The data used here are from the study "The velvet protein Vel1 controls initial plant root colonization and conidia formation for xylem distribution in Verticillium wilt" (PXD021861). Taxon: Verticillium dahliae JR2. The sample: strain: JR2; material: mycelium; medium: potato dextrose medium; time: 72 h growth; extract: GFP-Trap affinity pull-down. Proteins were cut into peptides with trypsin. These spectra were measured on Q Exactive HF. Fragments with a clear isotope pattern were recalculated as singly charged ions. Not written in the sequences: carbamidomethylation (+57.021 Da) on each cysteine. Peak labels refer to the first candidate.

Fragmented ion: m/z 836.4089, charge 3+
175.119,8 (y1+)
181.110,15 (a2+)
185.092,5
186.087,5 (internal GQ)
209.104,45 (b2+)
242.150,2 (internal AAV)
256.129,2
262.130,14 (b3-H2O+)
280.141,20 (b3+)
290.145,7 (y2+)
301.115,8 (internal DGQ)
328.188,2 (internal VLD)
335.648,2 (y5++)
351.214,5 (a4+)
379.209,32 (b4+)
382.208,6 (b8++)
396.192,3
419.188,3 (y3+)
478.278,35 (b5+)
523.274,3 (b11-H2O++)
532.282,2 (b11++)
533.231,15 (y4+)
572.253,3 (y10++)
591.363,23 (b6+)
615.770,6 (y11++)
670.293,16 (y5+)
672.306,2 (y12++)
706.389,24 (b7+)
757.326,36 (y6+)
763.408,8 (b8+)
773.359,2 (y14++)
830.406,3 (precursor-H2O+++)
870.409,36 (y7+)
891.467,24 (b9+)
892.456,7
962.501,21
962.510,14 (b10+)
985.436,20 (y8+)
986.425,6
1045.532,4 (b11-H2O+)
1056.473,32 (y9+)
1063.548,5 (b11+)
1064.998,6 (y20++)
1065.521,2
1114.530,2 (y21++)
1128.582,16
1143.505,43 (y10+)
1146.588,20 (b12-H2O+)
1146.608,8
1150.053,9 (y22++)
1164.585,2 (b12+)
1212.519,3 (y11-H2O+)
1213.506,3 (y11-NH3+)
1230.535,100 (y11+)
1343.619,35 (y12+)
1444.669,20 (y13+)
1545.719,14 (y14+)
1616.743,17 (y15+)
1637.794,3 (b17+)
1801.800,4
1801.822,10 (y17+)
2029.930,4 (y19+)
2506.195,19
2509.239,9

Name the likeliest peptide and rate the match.
HAAVVLDGQATTLSSADISHNEDR
Probability: 99%

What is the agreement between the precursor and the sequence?
A theoretical m/z of 836.4089 puts the error at 0.0 ppm.

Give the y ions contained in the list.
y1, y2, y3, y4, y5, y6, y7, y8, y9, y10, y11, y12, y13, y14, y15, y17, y19, y20, y21 and y22.

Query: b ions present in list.
b2, b3, b4, b5, b6, b7, b8, b9, b10, b11, b12 and b17.

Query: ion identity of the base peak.
The peak at m/z 1230.535 is assigned to y11+, which represents the last 11 residues (SSADISHNEDR), charge 1+.